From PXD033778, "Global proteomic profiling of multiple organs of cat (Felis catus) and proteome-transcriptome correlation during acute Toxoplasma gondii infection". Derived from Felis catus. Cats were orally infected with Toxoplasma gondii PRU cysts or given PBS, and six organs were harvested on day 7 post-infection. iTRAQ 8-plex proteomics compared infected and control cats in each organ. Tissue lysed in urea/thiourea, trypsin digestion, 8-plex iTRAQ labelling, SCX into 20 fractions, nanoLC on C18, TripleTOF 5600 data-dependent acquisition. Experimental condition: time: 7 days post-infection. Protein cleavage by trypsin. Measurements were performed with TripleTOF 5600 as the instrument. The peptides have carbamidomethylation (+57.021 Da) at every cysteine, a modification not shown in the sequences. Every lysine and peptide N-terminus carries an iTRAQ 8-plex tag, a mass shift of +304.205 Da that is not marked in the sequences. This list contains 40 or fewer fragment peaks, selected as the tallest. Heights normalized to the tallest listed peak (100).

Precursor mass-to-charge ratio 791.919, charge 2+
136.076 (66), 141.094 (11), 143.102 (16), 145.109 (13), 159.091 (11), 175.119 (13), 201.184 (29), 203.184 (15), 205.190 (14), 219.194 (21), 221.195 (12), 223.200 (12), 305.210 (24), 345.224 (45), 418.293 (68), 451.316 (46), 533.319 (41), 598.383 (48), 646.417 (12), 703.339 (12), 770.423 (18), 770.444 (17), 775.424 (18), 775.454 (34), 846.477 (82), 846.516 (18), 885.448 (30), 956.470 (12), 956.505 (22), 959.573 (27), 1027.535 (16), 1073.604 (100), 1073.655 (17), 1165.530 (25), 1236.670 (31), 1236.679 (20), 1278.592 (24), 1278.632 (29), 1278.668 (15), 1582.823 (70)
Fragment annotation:
175.119 y1
345.224 y3
703.339 y6
1165.530 y9
418.293 b1
1582.823 precursor
159.091 immonium W
305.210 tag ion
Possible sequences:
- LFWEWGDGIR, probability 0.90
PTMs: only the fixed ones | Calculated monoisotopic mass: 1581.8247 Da | Matched intensity: 23% | Bond coverage: 4 of 9 | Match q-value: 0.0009 | Source protein: Cap-specific mRNA (nucleoside-2'-O-)-methyltransferase 1 (CMTR1, A0ABI7YKI2) | Neutral mass: 1581.823 Da | Residues the ladder does not order: F2-E4, W5-D7, G8-I9